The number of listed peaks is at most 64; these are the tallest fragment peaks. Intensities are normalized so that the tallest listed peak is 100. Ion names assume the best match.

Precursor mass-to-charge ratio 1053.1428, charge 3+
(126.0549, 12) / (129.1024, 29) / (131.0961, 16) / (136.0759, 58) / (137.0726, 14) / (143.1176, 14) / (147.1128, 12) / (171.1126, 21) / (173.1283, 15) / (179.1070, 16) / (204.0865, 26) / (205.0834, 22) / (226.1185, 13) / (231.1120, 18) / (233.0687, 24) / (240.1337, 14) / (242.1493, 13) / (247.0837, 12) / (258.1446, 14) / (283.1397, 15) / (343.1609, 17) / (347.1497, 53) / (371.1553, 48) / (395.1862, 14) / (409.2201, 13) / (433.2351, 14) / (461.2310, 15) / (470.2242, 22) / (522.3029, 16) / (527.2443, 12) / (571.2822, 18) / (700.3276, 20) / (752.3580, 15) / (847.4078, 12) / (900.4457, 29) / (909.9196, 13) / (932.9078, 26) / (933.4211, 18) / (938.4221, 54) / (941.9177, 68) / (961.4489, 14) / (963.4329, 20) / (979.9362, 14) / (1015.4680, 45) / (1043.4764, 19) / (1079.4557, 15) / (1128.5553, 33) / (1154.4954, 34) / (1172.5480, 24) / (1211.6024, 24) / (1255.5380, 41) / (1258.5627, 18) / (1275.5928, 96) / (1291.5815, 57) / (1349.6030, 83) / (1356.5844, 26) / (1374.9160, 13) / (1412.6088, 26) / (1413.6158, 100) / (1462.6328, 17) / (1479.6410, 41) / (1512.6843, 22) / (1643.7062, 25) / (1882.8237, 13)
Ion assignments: 409.2201 (y3), 522.3029 (y4), 752.3580 (y6), 938.4221 (y8), 1154.4954 (y10), 1255.5380 (y11), 1356.5844 (y12), 1413.6158 (y13), 1512.6843 (y14), 1882.8237 (y18), 941.9177 (y18++), 571.2822 (b5), 700.3276 (b6), 900.4457 (b8), 1015.4680 (b9), 1128.5553 (b10), 1275.5928 (b11), 932.9078 (y18-H2O++), 226.1185 (b2-NH3), 1211.6024 (b11-CH4SO), 1258.5627 (b11-NH3), 240.1337 (internal VGT-H2O), 258.1446 (internal VGT), 343.1609 (internal NVE), 371.1553 (internal PSGE), 470.2242 (internal PSGEV), 527.2443 (internal PSGEVG), 933.4211 (y18-H2O++ M+1)
What it could be:
1. KNDNVESLDLM[Oxidation]PSGEVGTTTDGEDDLFSR (prob. 0.99)
PTMs: oxidation on M11
Monoisotopic mass: 3156.4041 Da
Matched intensity: 51%
Bond coverage: 15 of 28
Precursor neutral mass: 3156.407 Da
Residues the ladder does not order: K1-V5, S7-L8, P12-E15, T20-D21, G22-E23, F27-R29

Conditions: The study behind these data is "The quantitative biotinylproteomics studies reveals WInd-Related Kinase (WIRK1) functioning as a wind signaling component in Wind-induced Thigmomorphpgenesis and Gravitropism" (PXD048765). Species: Arabidopsis thaliana. Experimental condition: material: aerial parts; treatment: wind 4 m/s for 5 min; genotype: MKK1-TurboID transgenic. The spectra were recorded on Orbitrap Fusion Lumos.